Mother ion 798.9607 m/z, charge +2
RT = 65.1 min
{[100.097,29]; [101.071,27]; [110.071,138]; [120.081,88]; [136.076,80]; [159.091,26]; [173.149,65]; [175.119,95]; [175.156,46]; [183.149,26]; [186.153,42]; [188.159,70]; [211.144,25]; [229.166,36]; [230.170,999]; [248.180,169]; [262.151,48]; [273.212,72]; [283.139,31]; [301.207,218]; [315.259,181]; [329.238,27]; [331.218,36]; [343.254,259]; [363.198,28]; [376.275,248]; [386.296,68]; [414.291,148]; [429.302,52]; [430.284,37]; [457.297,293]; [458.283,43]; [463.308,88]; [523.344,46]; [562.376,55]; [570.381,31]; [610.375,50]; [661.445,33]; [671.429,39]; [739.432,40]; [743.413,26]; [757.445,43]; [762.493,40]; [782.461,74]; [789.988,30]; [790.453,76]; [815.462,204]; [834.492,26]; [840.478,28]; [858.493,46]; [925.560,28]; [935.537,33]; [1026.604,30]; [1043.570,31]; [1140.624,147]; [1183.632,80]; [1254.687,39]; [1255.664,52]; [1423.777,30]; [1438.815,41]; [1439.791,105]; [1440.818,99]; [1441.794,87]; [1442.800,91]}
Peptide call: (+229.16)-LNPGQTFSFK(+229.16)
Est. probability: 0.99
Runners-up: none
Theoretical neutral mass: 1595.9077 Da
Error: -0.5 ppm
Protein: Deoxyribonuclease-2-alpha (dnase2, I3JPT0)
Ions assigned:
{[100.097,29] unknown; [101.071,27] immonium Q; [110.071,138] unknown; [120.081,88] immonium F; [136.076,80] unknown; [159.091,26] unknown; [173.149,65] unknown; [175.119,95] unknown; [175.156,46] unknown; [183.149,26] unknown; [186.153,42] unknown; [188.159,70] unknown; [211.144,25] unknown; [229.166,36] unknown; [230.170,999] whole tag; [248.180,169] unknown; [262.151,48] unknown; [273.212,72] unknown; [283.139,31] internal-PGQ; [301.207,218] unknown; [315.259,181] a1; [329.238,27] unknown; [331.218,36] unknown; [343.254,259] b1; [363.198,28] unknown; [376.275,248] y1; [386.296,68] unknown; [414.291,148] unknown; [429.302,52] a2; [430.284,37] unknown; [457.297,293] b2; [458.283,43] unknown; [463.308,88] unknown; [523.344,46] y2; [562.376,55] unknown; [570.381,31] unknown; [610.375,50] y3; [661.445,33] unknown; [671.429,39] unknown; [739.432,40] b5; [743.413,26] unknown; [757.445,43] y4; [762.493,40] unknown; [782.461,74] unknown; [789.988,30] unknown; [790.453,76] prec-NH3^2; [815.462,204] unknown; [834.492,26] unknown; [840.478,28] b6; [858.493,46] y5; [925.560,28] unknown; [935.537,33] unknown; [1026.604,30] unknown; [1043.570,31] y7; [1140.624,147] y8; [1183.632,80] unknown; [1254.687,39] unknown; [1255.664,52] unknown; [1423.777,30] unknown; [1438.815,41] unknown; [1439.791,105] unknown; [1440.818,99] unknown; [1441.794,87] unknown; [1442.800,91] unknown}

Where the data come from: The origin of the sample is Oreochromis niloticus niloticus. Tissue lysis in urea/SDS, reduction, alkylation, trypsin digestion, TMT labelling, pooling, high-pH reversed-phase fractionation, then nanoLC C18 with Q Exactive MS/MS (m/z 350-1300). Conditions of this sample: fraction: 10. Proteolysis was carried out with trypsin. Tandem mass spectra were obtained on Q Exactive by means of HCD fragmentation.